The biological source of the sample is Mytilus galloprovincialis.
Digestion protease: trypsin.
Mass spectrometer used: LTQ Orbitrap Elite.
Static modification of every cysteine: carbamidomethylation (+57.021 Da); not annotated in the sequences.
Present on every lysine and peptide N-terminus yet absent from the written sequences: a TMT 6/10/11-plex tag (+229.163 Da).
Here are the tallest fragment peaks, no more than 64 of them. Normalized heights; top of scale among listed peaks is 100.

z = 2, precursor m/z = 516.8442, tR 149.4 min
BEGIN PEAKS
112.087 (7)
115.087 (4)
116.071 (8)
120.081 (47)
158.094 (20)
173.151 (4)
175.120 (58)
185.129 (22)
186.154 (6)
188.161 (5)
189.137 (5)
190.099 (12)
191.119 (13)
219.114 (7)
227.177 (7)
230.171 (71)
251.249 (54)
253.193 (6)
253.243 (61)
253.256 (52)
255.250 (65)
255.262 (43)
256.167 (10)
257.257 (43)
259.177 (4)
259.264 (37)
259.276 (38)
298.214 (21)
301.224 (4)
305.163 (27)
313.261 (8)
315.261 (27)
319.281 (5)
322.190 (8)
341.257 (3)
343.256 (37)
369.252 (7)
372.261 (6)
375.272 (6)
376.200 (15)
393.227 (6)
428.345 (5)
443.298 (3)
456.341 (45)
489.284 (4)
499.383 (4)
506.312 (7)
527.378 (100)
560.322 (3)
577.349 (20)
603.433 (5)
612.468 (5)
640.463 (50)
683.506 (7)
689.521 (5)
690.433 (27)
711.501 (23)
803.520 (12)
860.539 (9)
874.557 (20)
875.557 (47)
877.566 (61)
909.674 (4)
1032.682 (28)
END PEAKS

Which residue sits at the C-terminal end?
Residue: arginine (R).

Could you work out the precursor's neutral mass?
Neutral mass = 2 × (m/z − 1.00728) = 1031.674 Da.

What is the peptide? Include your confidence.
#1 LLALAFR, probability 0.99

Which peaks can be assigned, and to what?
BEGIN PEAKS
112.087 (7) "imm R-NH3"
115.087 (4) "?"
116.071 (8) "?"
120.081 (47) "imm F"
158.094 (20) "y1-NH3"
173.151 (4) "?"
175.120 (58) "y1"
185.129 (22) "?"
186.154 (6) "?"
188.161 (5) "?"
189.137 (5) "?"
190.099 (12) "?"
191.119 (13) "?"
219.114 (7) "?"
227.177 (7) "?"
230.171 (71) "tag ion"
251.249 (54) "?"
253.193 (6) "?"
253.243 (61) "?"
253.256 (52) "?"
255.250 (65) "?"
255.262 (43) "?"
256.167 (10) "int(ALA)"
257.257 (43) "?"
259.177 (4) "?"
259.264 (37) "?"
259.276 (38) "?"
298.214 (21) "int(LAL)"
301.224 (4) "?"
305.163 (27) "y2-NH3"
313.261 (8) "?"
315.261 (27) "a1"
319.281 (5) "?"
322.190 (8) "y2"
341.257 (3) "?"
343.256 (37) "b1"
369.252 (7) "int(LALA)"
372.261 (6) "?"
375.272 (6) "?"
376.200 (15) "y3-NH3"
393.227 (6) "y3"
428.345 (5) "a2"
443.298 (3) "?"
456.341 (45) "b2"
489.284 (4) "y4-NH3"
499.383 (4) "a3"
506.312 (7) "y4"
527.378 (100) "b3"
560.322 (3) "y5-NH3"
577.349 (20) "y5"
603.433 (5) "?"
612.468 (5) "a4"
640.463 (50) "b4"
683.506 (7) "a5"
689.521 (5) "?"
690.433 (27) "y6"
711.501 (23) "b5"
803.520 (12) "?"
860.539 (9) "?"
874.557 (20) "?"
875.557 (47) "?"
877.566 (61) "?"
909.674 (4) "?"
1032.682 (28) "precursor"
END PEAKS

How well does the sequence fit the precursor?
+4.3 ppm, based on a calculated m/z of 516.8420.

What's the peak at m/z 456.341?
m/z 456.341 is due to b2, that is, the first 2 residues (LL), charge 1+.

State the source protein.
Prohibitin (MGAL_10B041228, A0A8B6G5S6), residues 221 to 227; the same sequence is also encoded elsewhere (other genes: 1).

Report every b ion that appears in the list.
b1, b2, b3, b4 and b5.